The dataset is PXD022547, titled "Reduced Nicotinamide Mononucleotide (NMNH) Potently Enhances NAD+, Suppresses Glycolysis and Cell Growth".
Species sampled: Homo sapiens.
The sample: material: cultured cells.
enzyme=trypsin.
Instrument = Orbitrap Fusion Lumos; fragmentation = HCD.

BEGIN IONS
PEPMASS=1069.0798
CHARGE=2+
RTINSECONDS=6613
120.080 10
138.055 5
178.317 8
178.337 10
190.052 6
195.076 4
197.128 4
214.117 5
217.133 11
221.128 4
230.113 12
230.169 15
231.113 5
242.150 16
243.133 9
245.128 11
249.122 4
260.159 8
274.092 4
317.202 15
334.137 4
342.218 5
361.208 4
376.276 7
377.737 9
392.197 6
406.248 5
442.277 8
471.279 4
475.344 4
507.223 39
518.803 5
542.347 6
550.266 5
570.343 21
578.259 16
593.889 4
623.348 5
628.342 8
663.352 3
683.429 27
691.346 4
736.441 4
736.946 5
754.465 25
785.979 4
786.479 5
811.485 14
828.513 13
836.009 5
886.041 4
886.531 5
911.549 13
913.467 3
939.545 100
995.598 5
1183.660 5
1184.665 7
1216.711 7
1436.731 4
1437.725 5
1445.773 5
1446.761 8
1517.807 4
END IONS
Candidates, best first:
#1 [TMT6plex]-SPGVLAGQPFFDAIFTQL: firm, 99%
Modified residues: a TMT 6/10/11-plex tag on the N-terminus
Elemental formula: C99[13C]4H154N21[15N]O27
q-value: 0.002
Taxon: Homo sapiens
Precursor neutral mass: 2136.145 Da
Residues whose order the peaks leave open: P2-G3, P9-F10, F11-D12, A13-F15, Q17-L18
Interpreted peaks:
* 120.08 = F immonium
* 217.13 = int(PF-CO)
* 221.13 = int(FT-CO)
* 230.11 = int(TQ)
* 230.17 = cleaved tag
* 231.11 = int(FT-H2O)
* 242.15 = y2-H2O+
* 243.13 = y2-NH3+
* 245.13 = int(PF)
* 249.12 = int(FT)
* 260.16 = y2+
* 317.20 = b1+
* 334.14 = int(FDA)
* 361.21 = y3+
* 392.20 = int(PFF)
* 471.28 = b3+
* 507.22 = int(PFFD)
* 542.35 = a4+
* 570.34 = b4+
* 578.26 = int(PFFDA)
* 683.43 = b5+
* 691.35 = int(PFFDAI)
* 754.47 = b6+
* 811.49 = b7+
* 911.55 = a8+
* 939.55 = b8+
* 1183.66 = b10+
* 1184.67 = b10+ iso1
* 1436.73 = y13-H2O+
* 1437.73 = y13-H2O+ iso1
* 1445.77 = b12+